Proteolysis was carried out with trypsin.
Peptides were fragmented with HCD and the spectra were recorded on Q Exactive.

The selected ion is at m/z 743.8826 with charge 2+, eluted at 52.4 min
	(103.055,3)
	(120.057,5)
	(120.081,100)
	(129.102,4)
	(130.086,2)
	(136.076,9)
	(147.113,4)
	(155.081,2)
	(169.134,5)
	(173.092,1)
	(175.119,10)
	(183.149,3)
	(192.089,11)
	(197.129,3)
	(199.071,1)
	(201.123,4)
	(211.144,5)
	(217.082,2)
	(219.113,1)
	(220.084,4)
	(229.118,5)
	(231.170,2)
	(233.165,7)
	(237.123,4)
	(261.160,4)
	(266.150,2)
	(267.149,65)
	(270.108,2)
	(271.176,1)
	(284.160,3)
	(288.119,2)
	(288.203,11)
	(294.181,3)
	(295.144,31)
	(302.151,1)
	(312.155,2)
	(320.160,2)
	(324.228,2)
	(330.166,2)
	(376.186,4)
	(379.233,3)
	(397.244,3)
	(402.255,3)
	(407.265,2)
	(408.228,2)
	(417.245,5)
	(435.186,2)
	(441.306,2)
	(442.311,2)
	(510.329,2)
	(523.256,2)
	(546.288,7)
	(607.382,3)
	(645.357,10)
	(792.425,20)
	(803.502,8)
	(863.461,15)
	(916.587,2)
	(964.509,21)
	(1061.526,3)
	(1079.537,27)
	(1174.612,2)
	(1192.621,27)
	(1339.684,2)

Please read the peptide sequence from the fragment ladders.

Given a precursor m/z of 743.8826 and a charge of 2+, the neutral mass equals 1485.751 Da.

y ladder from the C-terminus, baseline water + proton = 19.018:
y1 175.119: +156.101 = R
y2 288.203: +113.084 = L/I
y3 417.245: +129.042 = E
y4 546.288: +129.043 = E
y5 645.357: +99.069 = V
y6 792.425: +147.068 = F
y7 863.461: +71.036 = A
y8 964.509: +101.048 = T
y9 1079.537: +115.028 = D
y10 1192.621: +113.084 = L/I
y11 1339.684: +147.063 = F
Whole peptide (MH+) minus the last y ion: 147.07 = F

b series | from N-terminus | start H+ (1.007):
b2 295.144: +294.137 = a mass that would fit F + F
b3 408.228: +113.084 = L/I
b4 523.256: +115.028 = D

The match is FFLDTAFVEEIR (calculated mass 1485.750 Da). The mass differences alone cannot distinguish L from I.

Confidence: 0.99
Matched peaks: 175.119 y1, 288.203 y2, 417.245 y3, 546.288 y4, 645.357 y5, 792.425 y6, 863.461 y7, 964.509 y8, 1079.537 y9, 1192.621 y10, 1339.684 y11, 295.144 b2, 408.228 b3, 523.256 b4, 271.176 y2-NH3, 1061.526 y9-H2O, 1174.612 y10-H2O, 267.149 a2, 155.081 internal TA-H2O, 173.092 internal TA, 199.071 internal DT-H2O, 201.123 internal LD-CO, 217.082 internal DT, 219.113 internal AF, 229.118 internal LD, 233.165 internal FL-CO, 261.160 internal FL, 270.108 internal DTA-H2O, 288.119 internal DTA, 302.151 internal TAF-H2O, 312.155 internal LDT-H2O, 320.160 internal TAF, 330.166 internal LDT, 376.186 internal FLD, 435.186 internal DTAF, 120.081 imm(F)